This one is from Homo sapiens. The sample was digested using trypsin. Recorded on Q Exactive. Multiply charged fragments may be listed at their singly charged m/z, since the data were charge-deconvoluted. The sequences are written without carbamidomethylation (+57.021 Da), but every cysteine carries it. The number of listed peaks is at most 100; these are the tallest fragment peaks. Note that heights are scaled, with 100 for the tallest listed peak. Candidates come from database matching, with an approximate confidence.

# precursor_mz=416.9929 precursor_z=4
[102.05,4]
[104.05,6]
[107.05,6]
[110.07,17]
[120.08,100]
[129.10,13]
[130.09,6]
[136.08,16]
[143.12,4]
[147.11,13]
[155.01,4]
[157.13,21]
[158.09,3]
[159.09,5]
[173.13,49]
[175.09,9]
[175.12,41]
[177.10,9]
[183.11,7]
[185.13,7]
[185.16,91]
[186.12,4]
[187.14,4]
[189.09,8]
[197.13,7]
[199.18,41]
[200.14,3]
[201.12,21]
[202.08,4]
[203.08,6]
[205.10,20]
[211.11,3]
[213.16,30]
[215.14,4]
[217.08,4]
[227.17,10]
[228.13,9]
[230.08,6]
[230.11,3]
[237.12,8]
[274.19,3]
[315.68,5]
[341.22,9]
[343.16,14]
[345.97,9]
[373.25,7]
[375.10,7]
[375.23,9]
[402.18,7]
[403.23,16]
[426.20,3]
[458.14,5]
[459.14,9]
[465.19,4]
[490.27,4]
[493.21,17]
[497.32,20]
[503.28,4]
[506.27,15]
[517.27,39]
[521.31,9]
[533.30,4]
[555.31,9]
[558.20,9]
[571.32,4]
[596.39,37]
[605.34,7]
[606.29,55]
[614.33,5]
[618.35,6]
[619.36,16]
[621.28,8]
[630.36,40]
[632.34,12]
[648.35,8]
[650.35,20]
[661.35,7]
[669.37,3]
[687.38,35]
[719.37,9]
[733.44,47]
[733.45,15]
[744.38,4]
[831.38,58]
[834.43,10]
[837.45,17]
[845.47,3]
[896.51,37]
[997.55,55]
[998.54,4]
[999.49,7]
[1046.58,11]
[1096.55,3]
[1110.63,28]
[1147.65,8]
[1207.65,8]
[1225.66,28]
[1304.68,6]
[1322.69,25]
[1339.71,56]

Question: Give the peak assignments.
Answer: y1 +K 147.11; y3 +PP 341.22; y4 +R 497.32; y5 +V 596.39; y6 +H 733.44; y7 +Y 896.51; y8 +T 997.55; y9 +L 1110.63; y10 +D 1225.66; y11 +N 1339.71; b2 +LV 213.16; b5 +IND 555.31; y1-H2O 129.10; y1-NH3 130.09; y8-H2O^2 490.27; y10-H2O 1207.65; y11-NH3 1322.69; y11-H2O^2 661.35; a2 185.16; internal-IND 343.16; internal-TYH 402.18; imm H 110.07; imm Y 136.08

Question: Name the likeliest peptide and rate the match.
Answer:
- LVINDLTYHVRPPK	firm

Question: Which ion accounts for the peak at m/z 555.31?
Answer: m/z 555.31 corresponds to b5, i.e. the first 5 residues (LVIND), charge 1+.